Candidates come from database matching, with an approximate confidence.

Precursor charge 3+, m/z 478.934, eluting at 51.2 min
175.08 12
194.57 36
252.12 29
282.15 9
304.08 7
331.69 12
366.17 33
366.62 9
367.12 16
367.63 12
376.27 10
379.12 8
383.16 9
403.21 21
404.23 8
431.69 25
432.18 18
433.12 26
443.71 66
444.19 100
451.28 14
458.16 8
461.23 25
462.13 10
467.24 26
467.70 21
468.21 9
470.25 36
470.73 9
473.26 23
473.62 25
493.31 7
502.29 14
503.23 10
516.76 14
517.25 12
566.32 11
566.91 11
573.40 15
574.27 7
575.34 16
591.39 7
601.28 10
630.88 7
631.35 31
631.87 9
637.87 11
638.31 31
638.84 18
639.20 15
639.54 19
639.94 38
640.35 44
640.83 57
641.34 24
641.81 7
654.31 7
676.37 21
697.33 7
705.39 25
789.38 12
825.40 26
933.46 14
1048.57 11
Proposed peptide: [TMTpro]-SGAAAAEAVVER - fairly confident
PTMs: a TMTpro tag on the N-terminus
Chemical formula: C54[13C]7H104N16[15N]2O21
Share of listed intensity explained: 18%
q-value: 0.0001
Source protein: 3-oxoacyl-[acyl-carrier protein] reductase (KY5_4403, A0A291QCJ0)
Protein positions: 50-61
Observed mass: 1433.780 Da
Order not shown by the fragments: S1-A4
Identified fragments: 175.08 [y(1)]; 304.08 [y(2)]; 367.63 [b(6)++]; 403.21 [y(3)]; 404.23 [y(3) 13C]; 431.69 [b(7)++]; 467.24 [b(8)++]; 473.26 [precursor-H2O+++]; 502.29 [y(4)]; 516.76 [b(9)++]; 566.32 [b(10)++]; 573.40 [y(5)]; 574.27 [y(5) 13C]; 591.39 [b(4)]; 630.88 [b(11)++]; 933.46 [b(8)]

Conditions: This one is from Streptomyces formicae. Experimental condition: material: whole-cell biomass; medium: SFM agar; time: 5 days growth. Cleaved with trypsin. Acquisition details: instrument Orbitrap Eclipse, fragmentation CID. MS2 resolution: low (0.5 m/z tolerance).